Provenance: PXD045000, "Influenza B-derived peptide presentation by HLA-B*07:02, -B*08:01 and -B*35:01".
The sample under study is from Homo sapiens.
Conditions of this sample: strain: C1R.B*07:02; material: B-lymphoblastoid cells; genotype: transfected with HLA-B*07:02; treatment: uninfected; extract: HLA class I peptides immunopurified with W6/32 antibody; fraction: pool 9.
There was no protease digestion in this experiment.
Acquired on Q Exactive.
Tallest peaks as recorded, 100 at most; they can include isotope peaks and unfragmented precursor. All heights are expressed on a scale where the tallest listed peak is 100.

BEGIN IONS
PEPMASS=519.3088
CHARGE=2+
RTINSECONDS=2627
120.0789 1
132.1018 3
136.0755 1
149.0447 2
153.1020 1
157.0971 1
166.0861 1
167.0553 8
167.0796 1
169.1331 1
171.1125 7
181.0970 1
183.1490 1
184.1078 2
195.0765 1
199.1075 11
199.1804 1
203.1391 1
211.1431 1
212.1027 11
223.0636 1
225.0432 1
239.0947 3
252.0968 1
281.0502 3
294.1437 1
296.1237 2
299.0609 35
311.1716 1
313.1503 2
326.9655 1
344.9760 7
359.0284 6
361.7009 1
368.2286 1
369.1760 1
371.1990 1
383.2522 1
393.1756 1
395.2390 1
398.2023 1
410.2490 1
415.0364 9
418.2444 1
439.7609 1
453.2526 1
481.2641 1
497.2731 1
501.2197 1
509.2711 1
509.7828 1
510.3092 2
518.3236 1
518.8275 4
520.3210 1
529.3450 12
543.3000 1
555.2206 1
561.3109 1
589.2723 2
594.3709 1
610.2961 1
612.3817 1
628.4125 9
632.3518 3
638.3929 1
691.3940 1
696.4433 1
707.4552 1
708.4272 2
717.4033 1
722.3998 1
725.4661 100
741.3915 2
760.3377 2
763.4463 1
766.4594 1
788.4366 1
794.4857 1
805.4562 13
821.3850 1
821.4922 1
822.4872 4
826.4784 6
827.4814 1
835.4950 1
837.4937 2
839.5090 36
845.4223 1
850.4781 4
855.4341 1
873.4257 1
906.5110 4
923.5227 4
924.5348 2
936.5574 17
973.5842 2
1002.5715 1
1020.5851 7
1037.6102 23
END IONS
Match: TPNPVGRLAL
Chance of being right: 0.99
Calculated monoisotopic mass: 1036.6029 Da | Precursor error: +0.1 ppm | Matched intensity: 60% | Bond coverage: 8 of 9 | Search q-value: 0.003 | Protein match: Kinesin-like protein KIF14 (KIF14, Q15058) | Residues: 81-90
Identified fragments: y(1) (132.10), y(2) (203.14), y(5) (529.35), y(6) (628.41), y(7) (725.47), y(8) (839.51), y(9) (936.56), b(2) (199.11), b(3) (313.15), b(5) (509.27), b(7) (722.40), b(7)++ (361.70), b(8)++ (418.24), b(9) (906.51), y(8)-NH3 (822.49), b(2)-H2O (181.10), b(3)-NH3 (296.12), b(4)-NH3 (393.18), a(2) (171.11), precursor (1037.61), internal VG (157.10), internal PN-CO (184.11), internal PN (212.10), internal NPV (311.17), internal PVGR (410.25), internal PVGRLA (594.37)